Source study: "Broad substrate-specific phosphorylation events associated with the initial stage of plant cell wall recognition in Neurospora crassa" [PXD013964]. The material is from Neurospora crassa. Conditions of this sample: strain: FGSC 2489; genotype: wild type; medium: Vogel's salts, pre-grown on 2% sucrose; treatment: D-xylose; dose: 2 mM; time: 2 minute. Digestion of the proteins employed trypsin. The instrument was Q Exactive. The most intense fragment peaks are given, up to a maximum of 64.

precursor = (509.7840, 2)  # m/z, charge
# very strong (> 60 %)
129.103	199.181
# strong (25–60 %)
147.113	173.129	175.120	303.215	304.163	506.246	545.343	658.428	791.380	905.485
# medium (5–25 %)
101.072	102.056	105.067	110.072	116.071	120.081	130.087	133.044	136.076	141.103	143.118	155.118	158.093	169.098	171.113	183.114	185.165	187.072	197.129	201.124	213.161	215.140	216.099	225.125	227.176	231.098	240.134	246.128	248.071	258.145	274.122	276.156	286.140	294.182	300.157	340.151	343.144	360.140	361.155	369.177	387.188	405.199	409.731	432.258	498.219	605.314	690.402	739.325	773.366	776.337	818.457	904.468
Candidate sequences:
- LSC(+57.02)LLEKR (confidence 90%)
Mods: carbamidomethylation on C3
Elemental formula: C43H79N13O13S
Theoretical neutral mass: 1017.5641 Da
Precursor mass error: -10.4 ppm
Share of listed intensity explained: 29%
Bond coverage: 7 of 7
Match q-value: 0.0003
Taxon: Neurospora crassa
Neutral mass: 1017.553 Da
Peak assignments: immonium E (102.056) | immonium C(cam) (133.044) | y_1-NH3+ (158.093) | a_2+ (173.129) | y_1+ (175.120) | b_2-H2O+ (183.114) | b_2+ (201.124) | y_2+ (303.215) | b_3-H2O+ (343.144) | b_3+ (361.155) | y_6++ (409.731) | y_3+ (432.258) | y_4+ (545.343) | y_5+ (658.428) | y_6+ (818.457) | y_7+ (905.485)